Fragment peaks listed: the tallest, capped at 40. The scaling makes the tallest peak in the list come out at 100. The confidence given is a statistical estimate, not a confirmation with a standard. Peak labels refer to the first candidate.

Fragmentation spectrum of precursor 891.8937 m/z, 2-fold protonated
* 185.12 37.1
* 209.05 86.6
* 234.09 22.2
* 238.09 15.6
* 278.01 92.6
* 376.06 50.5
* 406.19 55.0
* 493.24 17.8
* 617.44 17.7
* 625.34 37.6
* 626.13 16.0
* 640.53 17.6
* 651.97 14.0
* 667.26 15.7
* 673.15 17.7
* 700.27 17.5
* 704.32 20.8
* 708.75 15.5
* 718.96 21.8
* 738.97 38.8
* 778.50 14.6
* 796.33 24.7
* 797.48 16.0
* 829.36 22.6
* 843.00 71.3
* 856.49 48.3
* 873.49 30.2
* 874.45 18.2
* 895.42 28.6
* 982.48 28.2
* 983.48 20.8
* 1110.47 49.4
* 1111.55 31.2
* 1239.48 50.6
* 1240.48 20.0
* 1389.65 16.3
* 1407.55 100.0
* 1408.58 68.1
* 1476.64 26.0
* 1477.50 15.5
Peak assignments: 406.19 (y4); 493.24 (y5 +S); 667.26 (y7 +SS); 796.33 (y8 +E); 895.42 (y9 +V); 982.48 (y10 +S); 1110.47 (y12 +GA); 1239.48 (y13 +E); 1407.55 (y15 +PA); 704.32 (y15^2); 856.49 (y17^2 +HS(ph)); 209.05 (b2 +AH); 376.06 (b3 +S(ph)); 673.15 (b6 +PAE); 234.09 (y2-H2O); 1389.65 (y15-H2O); 1476.64 (y16-H3PO4); 738.97 (y16-H3PO4^2); 278.01 (b3-H3PO4); 640.53 (b14-H3PO4^2); 843.00 (prec-H3PO4^2); 797.48 (y8 13C); 983.48 (y10 13C); 1111.55 (y12 13C); 1240.48 (y13 13C); 1408.58 (y15 13C); 1477.50 (y16-H3PO4 13C)
Match: AHS(ph)PAEGASVESSSPGPK(+8)
Probability: 99%
Other candidates: none in contention
Mods: phosphorylation on S3 and a heavy SILAC label on K18
Theoretical neutral mass: 1781.7713 Da
Matched intensity: 79%
Order not shown by the fragments: P4-A5, G7-A8, P15-K18

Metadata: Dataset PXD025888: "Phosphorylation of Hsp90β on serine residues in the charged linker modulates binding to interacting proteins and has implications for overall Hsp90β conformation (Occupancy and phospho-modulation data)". Origin (species): Homo sapiens. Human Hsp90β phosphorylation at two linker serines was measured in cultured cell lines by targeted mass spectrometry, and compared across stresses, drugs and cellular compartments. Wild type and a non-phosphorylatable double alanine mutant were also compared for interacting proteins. Spectrometer: Orbitrap Fusion. Fragments were measured at unit resolution, so match them within 0.5 m/z.